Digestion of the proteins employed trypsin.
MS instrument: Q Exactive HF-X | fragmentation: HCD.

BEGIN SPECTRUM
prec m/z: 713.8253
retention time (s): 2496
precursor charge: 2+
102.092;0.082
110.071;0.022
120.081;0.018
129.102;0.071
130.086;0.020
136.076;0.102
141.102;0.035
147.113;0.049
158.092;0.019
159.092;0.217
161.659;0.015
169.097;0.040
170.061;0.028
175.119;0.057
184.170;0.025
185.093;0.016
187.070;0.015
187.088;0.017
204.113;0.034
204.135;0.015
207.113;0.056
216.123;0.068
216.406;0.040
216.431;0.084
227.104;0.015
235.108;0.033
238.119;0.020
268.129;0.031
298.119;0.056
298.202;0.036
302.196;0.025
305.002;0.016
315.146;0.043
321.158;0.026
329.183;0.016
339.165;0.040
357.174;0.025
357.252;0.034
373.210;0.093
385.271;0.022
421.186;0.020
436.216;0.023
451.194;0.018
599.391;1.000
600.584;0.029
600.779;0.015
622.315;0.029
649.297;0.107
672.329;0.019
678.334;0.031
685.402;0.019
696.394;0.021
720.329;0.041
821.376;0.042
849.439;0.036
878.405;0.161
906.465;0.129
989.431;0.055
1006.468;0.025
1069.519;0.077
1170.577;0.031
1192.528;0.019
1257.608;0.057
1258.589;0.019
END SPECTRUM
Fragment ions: 147.113 is y1 +K | 451.194 is y4 +C(+57.02)GS | 649.297 is y6 +PT | 720.329 is y7 +A | 821.376 is y8 +T | 878.405 is y9 +G | 1006.468 is y10 +Q | 1192.528 is y11 +W | 235.108 is b2 +AY | 421.186 is b3 +W | 129.102 is y1-H2O | 130.086 is y1-NH3 | 989.431 is y10-NH3 | 207.113 is a2 | 136.076 is immonium Y | 159.092 is immonium W
Best match: AYWQGTAPTC(+57.02)GSK (high)
Error: +0.9 ppm; Share of listed intensity explained: 28%; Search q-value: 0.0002; Residues whose order the peaks leave open: A1-Y2, P8-T9, C10-S12